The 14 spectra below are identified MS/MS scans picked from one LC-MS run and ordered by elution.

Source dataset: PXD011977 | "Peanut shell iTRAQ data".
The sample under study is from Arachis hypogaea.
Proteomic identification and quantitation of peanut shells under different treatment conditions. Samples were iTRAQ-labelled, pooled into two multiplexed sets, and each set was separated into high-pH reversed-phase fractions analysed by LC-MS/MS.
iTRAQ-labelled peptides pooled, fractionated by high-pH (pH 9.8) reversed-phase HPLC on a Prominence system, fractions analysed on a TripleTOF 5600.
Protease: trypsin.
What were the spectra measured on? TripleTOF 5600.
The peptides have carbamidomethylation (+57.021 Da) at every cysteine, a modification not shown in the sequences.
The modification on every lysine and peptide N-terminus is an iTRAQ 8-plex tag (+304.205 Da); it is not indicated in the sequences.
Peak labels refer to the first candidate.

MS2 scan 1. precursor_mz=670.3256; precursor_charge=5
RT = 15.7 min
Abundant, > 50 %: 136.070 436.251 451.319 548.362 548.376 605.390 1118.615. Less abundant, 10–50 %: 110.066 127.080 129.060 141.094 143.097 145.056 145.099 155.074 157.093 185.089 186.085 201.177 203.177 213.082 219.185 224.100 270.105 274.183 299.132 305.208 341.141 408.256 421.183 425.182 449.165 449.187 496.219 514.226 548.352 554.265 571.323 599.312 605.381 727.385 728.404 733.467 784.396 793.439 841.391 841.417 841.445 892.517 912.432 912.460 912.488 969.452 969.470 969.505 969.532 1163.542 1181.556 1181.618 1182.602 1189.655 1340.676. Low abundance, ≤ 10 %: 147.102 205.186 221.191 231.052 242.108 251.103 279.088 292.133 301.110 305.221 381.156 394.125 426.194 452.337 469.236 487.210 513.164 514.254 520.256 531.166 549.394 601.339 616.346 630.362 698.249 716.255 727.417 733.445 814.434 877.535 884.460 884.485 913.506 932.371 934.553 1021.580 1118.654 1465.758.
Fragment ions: y1 at 451.319 | y2 at 548.376 | y3 at 605.390 | y5 at 733.445 | y10 at 1118.615 | y11 at 1189.655 | b1 at 436.251 | b2 at 599.312 | b3 at 727.385 | b4 at 784.396 | b5 at 841.417 | b6 at 912.460 | b7 at 969.470 | b9 at 1181.556 | b9-H2O at 1163.542 | a1 at 408.256 | a2 at 571.323 | a6 at 884.460 | int. GGA at 186.085 | int. PSGG at 299.132 | int. DDY at 394.125
Matches:
* MYQGGAGPDVGGAGAGDDDYAPSGGSGAGPK (0.90)
Mods: only the fixed ones
Molecular formula: C127[13C]14H215N39[15N]2O51S
Protein's organism: Arachis hypogaea
Residues whose order the peaks leave open: P8-D9, V10-Y20, P22-S26, G27-A28

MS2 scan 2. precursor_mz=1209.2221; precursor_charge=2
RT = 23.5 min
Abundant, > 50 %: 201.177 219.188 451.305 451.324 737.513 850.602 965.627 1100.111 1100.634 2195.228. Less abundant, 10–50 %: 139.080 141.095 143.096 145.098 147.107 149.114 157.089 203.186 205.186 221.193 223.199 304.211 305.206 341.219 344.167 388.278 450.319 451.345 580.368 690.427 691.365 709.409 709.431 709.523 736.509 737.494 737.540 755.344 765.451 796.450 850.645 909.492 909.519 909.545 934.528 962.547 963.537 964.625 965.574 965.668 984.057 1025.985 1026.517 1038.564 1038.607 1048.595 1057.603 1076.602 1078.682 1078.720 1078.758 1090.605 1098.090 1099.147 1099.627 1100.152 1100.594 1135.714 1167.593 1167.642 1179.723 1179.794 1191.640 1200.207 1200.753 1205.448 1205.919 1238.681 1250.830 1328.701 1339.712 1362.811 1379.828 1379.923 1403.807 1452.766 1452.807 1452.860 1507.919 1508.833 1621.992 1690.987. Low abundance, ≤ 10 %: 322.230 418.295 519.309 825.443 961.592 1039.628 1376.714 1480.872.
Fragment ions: y1 at 451.324 | y2 at 580.368 | y3 at 709.409 | y4 at 796.450 | y5 at 909.519 | y6 at 1038.564 | y7 at 1167.593 | y9 at 1339.712 | y10 at 1452.766 | b1 at 737.513 | b2 at 850.602 | b3 at 965.627 | b4 at 1078.720 | b7 at 1379.828 | b7^2 at 690.427 | b9 at 1621.992 | b12^2 at 984.057 | b7-NH3 at 1362.811 | b10-H2O at 1690.987 | a1 at 709.523 | precursor-H2O^2 at 1200.207
Matches:
* KLDLTAEELSEEK (0.99)
Mods: only the fixed ones
Molecular formula: C85[13C]21H181N24[15N]3O35
Residues whose order the peaks leave open: T5-A6

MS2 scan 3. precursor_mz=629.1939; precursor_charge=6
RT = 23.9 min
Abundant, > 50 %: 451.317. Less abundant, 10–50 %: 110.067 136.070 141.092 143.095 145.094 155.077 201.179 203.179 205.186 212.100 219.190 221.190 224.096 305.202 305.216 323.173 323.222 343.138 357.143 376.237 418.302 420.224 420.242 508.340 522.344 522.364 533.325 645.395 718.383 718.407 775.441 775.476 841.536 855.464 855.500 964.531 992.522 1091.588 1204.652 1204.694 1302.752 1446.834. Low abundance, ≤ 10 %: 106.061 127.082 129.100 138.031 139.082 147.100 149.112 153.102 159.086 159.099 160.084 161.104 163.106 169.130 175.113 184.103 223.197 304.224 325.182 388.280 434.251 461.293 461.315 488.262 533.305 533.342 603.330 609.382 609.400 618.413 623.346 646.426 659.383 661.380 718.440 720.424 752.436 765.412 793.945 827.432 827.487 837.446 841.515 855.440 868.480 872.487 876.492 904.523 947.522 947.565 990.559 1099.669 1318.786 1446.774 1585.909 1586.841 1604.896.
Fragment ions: y1 at 451.317 | y2 at 522.364 | y3 at 609.382 | y3^2 at 305.202 | y6 at 868.480 | y17^3 at 775.441 | b4 at 718.407 | b5 at 855.464 | b6 at 992.522 | b7 at 1091.588 | b8 at 1204.694 | b9^2 at 659.383 | b10 at 1446.774 | b12 at 1604.896 | y7-H2O at 947.522 | b5-H2O at 837.446 | b12-H2O at 1586.841 | b12-H2O^2 at 793.945 | a6 at 964.531 | int. PGSD at 357.143 | whole tag at 305.216
Matches:
* ALNDHHVLLEGTLLKPNMVTPGSDSAK (0.90)
Mods: only the fixed ones
Molecular formula: C145[13C]21H277N44[15N]3O49S
Residues whose order the peaks leave open: A1-D4, G11-T12, L13-P21, G22-D24

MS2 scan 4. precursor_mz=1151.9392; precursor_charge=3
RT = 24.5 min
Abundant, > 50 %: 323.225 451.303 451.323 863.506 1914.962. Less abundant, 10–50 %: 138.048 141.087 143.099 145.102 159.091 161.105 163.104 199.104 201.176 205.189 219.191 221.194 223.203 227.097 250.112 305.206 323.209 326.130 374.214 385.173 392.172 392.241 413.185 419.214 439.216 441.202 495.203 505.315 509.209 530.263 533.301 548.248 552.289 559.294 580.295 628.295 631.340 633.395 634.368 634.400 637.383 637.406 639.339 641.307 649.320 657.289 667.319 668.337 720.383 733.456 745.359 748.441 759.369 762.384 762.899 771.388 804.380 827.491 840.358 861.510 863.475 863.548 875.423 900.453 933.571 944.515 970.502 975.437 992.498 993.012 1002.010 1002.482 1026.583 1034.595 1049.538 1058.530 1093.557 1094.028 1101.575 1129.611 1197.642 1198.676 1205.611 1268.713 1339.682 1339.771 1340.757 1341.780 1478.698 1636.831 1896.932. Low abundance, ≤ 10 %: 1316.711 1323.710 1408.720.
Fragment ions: y1 at 451.323 | y2 at 637.406 | y4 at 863.506 | y5 at 1026.583 | y7 at 1197.642 | y9 at 1339.682 | b4 at 633.395 | b11 at 1408.720 | b12^2 at 762.384 | b13 at 1636.831 | b14^2 at 900.453 | b15 at 1914.962 | b18^2 at 1093.557 | y3-H2O at 748.441 | b15-H2O at 1896.932 | b16-H2O^2 at 992.498 | b17-NH3^2 at 1049.538 | b21-H2O^2 at 1205.611 | int. PEW at 413.185 | W immonium at 159.091
Matches:
* IGGTNHSHATQDLYDSIAAGNYPEWK (0.90)
Mods: only the fixed ones
Molecular formula: C139[13C]14H229N41[15N]2O48
Protein's organism: Arachis hypogaea
Residues whose order the peaks leave open: I1-T4, N5-Q11, S16-I17, G20-N21, P23-E24

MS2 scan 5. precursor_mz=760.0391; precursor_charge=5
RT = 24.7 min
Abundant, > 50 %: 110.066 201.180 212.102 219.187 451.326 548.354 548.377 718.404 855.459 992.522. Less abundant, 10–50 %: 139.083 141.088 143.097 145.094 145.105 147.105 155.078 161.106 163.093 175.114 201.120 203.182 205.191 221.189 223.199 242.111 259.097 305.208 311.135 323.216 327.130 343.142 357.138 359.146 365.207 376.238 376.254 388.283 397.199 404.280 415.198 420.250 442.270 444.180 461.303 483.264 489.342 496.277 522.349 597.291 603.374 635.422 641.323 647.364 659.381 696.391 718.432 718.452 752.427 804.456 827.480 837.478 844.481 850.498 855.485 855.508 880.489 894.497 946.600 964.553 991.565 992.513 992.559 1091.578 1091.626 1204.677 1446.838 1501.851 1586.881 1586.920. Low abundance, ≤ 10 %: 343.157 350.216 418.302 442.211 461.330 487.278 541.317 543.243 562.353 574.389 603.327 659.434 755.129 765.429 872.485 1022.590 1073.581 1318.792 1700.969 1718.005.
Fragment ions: y1 at 451.326 | y2 at 548.377 | y3 at 635.422 | y5 at 837.478 | y6 at 894.497 | y7 at 991.565 | y7^2 at 496.277 | b1 at 376.254 | b2 at 489.342 | b3 at 603.374 | b4 at 718.404 | b5 at 855.459 | b6 at 992.522 | b7 at 1091.578 | b8 at 1204.677 | b9^2 at 659.381 | b10 at 1446.838 | b11^2 at 752.427 | b13 at 1718.005 | b15^3 at 755.129 | y7-H2O^2 at 487.278 | b7-H2O at 1073.581 | b12-H2O at 1586.881 | b13-NH3 at 1700.969 | b13-H2O^2 at 850.498 | a2 at 461.330 | a5 at 827.480 | int. PGSDS at 444.180
Matches:
* ALNDHHVLLEGTLLKPNMVTPGSDSPK (0.99)
Mods: only the fixed ones
Molecular formula: C147[13C]21H279N44[15N]3O49S
Residues whose order the peaks leave open: T12-L13, L14-K15, P16-T20, S23-D24

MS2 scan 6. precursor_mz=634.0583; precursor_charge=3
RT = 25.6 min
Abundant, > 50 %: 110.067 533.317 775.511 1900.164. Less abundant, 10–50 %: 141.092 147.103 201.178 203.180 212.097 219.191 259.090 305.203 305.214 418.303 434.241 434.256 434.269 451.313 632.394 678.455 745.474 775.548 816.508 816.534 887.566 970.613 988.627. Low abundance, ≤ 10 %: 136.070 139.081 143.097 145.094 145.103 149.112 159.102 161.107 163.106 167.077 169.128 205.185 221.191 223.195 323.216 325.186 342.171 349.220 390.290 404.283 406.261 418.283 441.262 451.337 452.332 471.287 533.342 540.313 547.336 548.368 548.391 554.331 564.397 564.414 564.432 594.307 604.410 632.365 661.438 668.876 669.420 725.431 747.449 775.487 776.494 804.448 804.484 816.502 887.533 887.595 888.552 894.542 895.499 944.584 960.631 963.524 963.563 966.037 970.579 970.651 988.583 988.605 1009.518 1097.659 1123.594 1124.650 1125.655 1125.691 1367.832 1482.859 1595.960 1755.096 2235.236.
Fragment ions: y1 at 451.313 | y2 at 564.397 | y3 at 678.455 | y4 at 775.487 | y10 at 1367.832 | y11 at 1482.859 | b1 at 418.303 | b2 at 533.317 | b3 at 632.394 | b4 at 745.474 | b5 at 816.508 | b6 at 887.566 | b7 at 988.605 | b8 at 1125.655 | b10^2 at 668.876 | b11^2 at 725.431 | b7-H2O at 970.579 | b8-H2O^2 at 554.331 | a8 at 1097.659 | int. PNL at 325.186 | whole tag at 305.214 | y4 iso1 at 776.494
Matches:
* LDVLAATHPNLK (0.99)
Mods: only the fixed ones
Molecular formula: C72[13C]14H146N22[15N]2O23
Protein's organism: Arachis hypogaea
Residues whose order the peaks leave open: none

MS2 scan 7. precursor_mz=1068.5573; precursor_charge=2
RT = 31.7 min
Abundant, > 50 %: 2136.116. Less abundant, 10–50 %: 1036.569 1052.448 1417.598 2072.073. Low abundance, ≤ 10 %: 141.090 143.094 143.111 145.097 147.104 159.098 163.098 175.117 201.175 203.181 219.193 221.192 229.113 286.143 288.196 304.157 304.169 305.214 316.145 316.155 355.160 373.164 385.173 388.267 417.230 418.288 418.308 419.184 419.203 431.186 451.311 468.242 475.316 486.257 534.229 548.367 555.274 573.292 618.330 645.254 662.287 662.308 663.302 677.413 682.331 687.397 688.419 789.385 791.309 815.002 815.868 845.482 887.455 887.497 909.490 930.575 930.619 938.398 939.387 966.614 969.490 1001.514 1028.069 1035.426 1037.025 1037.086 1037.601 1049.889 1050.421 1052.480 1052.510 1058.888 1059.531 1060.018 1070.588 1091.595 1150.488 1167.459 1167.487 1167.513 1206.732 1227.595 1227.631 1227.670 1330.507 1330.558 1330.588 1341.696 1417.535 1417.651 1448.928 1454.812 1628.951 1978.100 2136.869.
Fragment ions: y1 at 175.117 | y2 at 288.196 | y7 at 887.455 | y8 at 1001.514 | y10 at 1227.595 | b3 at 682.331 | y11-H2O^2 at 662.308 | b3-CH4SO at 618.330 | precursor-H2O^2 at 1059.531 | precursor-NH3^2 at 1060.018
Matches:
* TM(+15.99)EINPENPIMEELR (0.90)
Mods: oxidation on M2
Molecular formula: C83[13C]7H150N23[15N]O31S2
Residues whose order the peaks leave open: T1-E3, I4-N5, P6-E7, P9-E13

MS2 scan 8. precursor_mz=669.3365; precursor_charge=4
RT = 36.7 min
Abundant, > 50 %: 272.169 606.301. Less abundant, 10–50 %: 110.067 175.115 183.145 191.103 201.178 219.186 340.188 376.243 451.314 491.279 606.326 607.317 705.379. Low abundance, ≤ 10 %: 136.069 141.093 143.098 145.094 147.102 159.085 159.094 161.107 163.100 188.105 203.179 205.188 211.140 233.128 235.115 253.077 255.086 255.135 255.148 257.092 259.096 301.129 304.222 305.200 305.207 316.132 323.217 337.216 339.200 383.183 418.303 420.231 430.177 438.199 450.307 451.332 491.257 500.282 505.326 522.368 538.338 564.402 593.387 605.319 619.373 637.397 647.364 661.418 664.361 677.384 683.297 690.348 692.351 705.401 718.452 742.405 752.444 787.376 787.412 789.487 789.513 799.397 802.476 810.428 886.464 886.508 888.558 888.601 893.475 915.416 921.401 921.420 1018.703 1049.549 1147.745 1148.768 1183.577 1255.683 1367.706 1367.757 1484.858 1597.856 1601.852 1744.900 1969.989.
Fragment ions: y2 at 272.169 | y4 at 500.282 | y8 at 886.464 | y17^3 at 690.348 | b1 at 376.243 | b2 at 491.279 | b3 at 606.301 | b4 at 705.379 | y2-NH3 at 255.148 | int. PIE at 340.188 | W immonium at 159.094
Matches:
* ADDVPIEWEEHYVGTEIDPR (0.90)
Mods: only the fixed ones
Molecular formula: C112[13C]7H176N29[15N]O40
Protein's organism: Arachis hypogaea
Residues whose order the peaks leave open: P5-Y12, V13-E16, I17-D18, P19-R20

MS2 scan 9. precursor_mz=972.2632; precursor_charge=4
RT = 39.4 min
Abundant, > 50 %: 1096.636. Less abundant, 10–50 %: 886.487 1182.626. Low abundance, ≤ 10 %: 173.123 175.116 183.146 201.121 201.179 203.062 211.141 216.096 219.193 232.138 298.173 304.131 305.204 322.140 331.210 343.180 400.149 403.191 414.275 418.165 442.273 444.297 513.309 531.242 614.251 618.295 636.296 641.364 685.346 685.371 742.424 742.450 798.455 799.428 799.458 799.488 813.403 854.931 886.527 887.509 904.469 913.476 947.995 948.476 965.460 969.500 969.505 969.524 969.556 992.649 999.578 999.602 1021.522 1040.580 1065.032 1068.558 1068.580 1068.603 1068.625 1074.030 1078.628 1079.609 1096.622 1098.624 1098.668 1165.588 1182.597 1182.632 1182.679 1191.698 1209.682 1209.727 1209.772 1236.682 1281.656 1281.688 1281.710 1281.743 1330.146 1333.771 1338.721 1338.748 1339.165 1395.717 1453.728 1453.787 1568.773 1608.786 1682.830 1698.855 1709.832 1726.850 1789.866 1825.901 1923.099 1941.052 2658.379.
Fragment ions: y1 at 175.116 | y2 at 232.138 | y3 at 331.210 | y4 at 444.297 | y7 at 742.424 | y8 at 799.428 | y9 at 886.487 | y10 at 999.578 | y11 at 1096.622 | y12 at 1209.682 | b1 at 442.273 | b2 at 513.309 | b4 at 685.346 | b4^2 at 343.180 | b5 at 798.455 | b7 at 969.505 | b8 at 1068.580 | b9 at 1182.626 | b10 at 1281.688 | b11 at 1338.721 | b12 at 1453.728 | b13 at 1568.773 | b14^2 at 813.403 | b15 at 1726.850 | b16 at 1825.901 | b19^2 at 1074.030 | y12-H2O at 1191.698 | b9-NH3 at 1165.588 | b14-NH3 at 1608.786 | b15-NH3 at 1709.832 | b19-H2O^2 at 1065.032 | b24-H2O^2 at 1330.146 | a1 at 414.275 | a8 at 1040.580 | int. SFS-H2O at 304.131 | int. SFS at 322.140
Matches:
* HAGDLGNVNVGDDGTVSFSISDSQIPLSGPNSIVGR (0.99)
Mods: only the fixed ones
Molecular formula: C158[13C]7H265N48[15N]O59
Residues whose order the peaks leave open: G3-D4, G6-N7, S17-S19, I20-Q24, P30-S32

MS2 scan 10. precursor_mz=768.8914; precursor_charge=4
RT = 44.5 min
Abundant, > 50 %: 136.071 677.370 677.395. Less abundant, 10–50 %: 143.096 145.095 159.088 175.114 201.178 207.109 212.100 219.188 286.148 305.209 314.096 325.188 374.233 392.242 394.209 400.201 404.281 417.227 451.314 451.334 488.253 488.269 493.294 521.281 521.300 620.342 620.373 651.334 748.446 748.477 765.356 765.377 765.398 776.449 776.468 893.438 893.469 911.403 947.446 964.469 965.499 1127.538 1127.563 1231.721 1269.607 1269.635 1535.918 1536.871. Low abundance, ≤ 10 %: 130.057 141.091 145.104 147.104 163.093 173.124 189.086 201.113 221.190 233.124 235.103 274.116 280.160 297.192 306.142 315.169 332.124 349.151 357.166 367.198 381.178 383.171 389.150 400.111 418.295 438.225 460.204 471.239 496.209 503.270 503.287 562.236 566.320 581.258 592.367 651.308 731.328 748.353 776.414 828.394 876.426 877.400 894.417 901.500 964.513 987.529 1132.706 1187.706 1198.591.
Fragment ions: y3 at 417.227 | y4 at 488.253 | y5 at 651.334 | y6 at 765.356 | y7 at 893.438 | y8 at 964.469 | y9 at 1127.538 | y11 at 1269.607 | b1 at 392.242 | b2 at 521.281 | b4 at 677.370 | b5 at 776.449 | b7 at 987.529 | y2-NH3 at 286.148 | y3-NH3 at 400.201 | y4-NH3 at 471.239 | y8-NH3 at 947.446 | b2-H2O at 503.270 | a2 at 493.294 | a3 at 592.367 | int. NLS at 315.169 | int. PNL at 325.188 | int. NYA at 349.151 | int. SWD at 389.150
Matches:
* SEVGVPNLSWDDTVAAYAQNYANQR (0.99)
Mods: only the fixed ones
Molecular formula: C127[13C]7H202N37[15N]O45
Residues whose order the peaks leave open: V3-G4, P6-N7, L8-V14, N23-R25

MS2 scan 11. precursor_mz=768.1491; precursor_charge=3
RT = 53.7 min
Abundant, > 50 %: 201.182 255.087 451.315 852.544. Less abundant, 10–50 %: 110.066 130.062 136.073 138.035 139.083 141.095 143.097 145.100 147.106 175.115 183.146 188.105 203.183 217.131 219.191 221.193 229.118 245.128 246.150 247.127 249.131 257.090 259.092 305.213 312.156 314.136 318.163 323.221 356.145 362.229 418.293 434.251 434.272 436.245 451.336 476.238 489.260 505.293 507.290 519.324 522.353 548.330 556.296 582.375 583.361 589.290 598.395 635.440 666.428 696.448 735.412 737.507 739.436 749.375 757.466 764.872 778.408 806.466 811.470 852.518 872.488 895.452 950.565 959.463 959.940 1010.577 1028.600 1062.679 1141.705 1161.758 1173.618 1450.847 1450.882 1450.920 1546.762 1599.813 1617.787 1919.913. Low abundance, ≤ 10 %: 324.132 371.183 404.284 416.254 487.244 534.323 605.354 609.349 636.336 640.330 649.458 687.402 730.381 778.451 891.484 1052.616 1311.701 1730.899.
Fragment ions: y4 at 416.254 | y7 at 757.466 | y8 at 872.488 | y14 at 1450.847 | b1 at 737.507 | b2 at 852.544 | b4 at 1062.679 | b5 at 1161.758 | b7^2 at 666.428 | y7-H2O at 739.436 | y10-H2O at 1010.577 | whole tag at 305.213
Matches:
* KDPIVLGVDVLEGIAR (0.90)
Mods: only the fixed ones
Molecular formula: C90[13C]14H180N26[15N]2O29
Residues whose order the peaks leave open: P3-I4, L6-G7, V10-E12, G13-R16

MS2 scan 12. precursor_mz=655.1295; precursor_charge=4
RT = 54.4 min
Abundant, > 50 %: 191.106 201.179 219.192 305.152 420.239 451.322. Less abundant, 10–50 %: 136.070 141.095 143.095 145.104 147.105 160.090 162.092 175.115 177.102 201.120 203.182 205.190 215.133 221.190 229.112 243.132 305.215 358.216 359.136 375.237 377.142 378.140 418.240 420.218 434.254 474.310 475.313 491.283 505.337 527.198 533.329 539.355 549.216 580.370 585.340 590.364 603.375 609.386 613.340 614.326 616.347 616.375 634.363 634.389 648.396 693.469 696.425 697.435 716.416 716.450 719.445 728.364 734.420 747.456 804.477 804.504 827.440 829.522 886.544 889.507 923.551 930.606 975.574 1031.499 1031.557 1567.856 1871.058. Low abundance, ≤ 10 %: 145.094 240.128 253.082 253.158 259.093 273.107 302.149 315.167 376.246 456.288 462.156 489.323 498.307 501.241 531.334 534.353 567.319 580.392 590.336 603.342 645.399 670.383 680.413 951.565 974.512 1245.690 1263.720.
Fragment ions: y1 at 451.322 | y2 at 580.370 | y8^2 at 670.383 | y10 at 1567.856 | y13 at 1871.058 | b1 at 420.239 | b2 at 533.329 | b3 at 634.363 | b4 at 747.456 | b5 at 804.477 | a2 at 505.337 | whole tag at 305.215
Matches:
* DITLGFVDLLRDDFIEK (0.99)
Mods: only the fixed ones
Molecular formula: C106[13C]14H193N27[15N]2O35
Residues whose order the peaks leave open: F6-V7, D8-L9, L10-I15

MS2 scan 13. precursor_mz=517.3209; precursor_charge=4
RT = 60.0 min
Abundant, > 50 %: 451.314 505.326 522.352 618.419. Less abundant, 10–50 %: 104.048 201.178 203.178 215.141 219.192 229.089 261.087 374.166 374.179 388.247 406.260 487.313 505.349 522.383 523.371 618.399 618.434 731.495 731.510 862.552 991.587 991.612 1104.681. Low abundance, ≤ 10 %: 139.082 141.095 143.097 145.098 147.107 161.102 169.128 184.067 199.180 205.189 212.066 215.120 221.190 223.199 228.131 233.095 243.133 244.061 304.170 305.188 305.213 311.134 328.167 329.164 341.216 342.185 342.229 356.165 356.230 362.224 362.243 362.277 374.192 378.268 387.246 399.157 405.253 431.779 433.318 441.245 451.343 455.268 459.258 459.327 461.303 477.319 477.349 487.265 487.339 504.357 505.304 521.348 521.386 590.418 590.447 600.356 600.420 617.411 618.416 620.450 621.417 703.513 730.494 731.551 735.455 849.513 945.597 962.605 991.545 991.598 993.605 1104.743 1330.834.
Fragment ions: y1 at 451.314 | y2 at 522.352 | y3 at 621.417 | y4 at 735.455 | y5 at 849.513 | y6 at 962.605 | b1 at 406.260 | b2 at 505.326 | b3 at 618.416 | b4 at 731.495 | b5 at 862.552 | b6 at 991.587 | b7 at 1104.681 | b2-H2O at 487.313 | a1 at 378.268 | a3 at 590.418 | int. LIN at 341.216 | int. INNV at 441.245 | whole tag at 305.213
Matches:
* TVLIMELINNVAK (0.99)
Mods: only the fixed ones
Molecular formula: C79[13C]14H164N22[15N]2O25S
Residues whose order the peaks leave open: none

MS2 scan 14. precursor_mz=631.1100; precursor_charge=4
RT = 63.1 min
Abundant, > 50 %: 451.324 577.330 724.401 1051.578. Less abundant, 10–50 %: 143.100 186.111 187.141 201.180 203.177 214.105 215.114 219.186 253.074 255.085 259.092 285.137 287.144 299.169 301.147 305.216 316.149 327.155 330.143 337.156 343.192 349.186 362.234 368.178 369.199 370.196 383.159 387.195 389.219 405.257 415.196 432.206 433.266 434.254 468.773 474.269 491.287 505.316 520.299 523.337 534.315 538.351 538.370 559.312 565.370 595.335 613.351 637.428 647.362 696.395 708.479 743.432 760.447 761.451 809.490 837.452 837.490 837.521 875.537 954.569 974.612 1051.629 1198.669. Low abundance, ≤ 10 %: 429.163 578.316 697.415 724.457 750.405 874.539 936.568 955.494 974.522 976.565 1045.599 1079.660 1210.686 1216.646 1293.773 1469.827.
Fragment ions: y1 at 451.324 | y2 at 538.351 | y3 at 637.428 | y9 at 1079.660 | y10 at 1210.686 | b1 at 362.234 | b2 at 433.266 | b3 at 520.299 | b4 at 577.330 | b5 at 724.401 | b6 at 837.490 | b7 at 936.568 | b8 at 1051.578 | b9 at 1198.669 | b4-H2O at 559.312 | a6 at 809.490 | whole tag at 305.216
Matches:
* GASGFLVDFLMGGVSAAVSK (0.99)
Mods: only the fixed ones
Molecular formula: C100[13C]14H185N27[15N]2O32S
Residues whose order the peaks leave open: G12-A17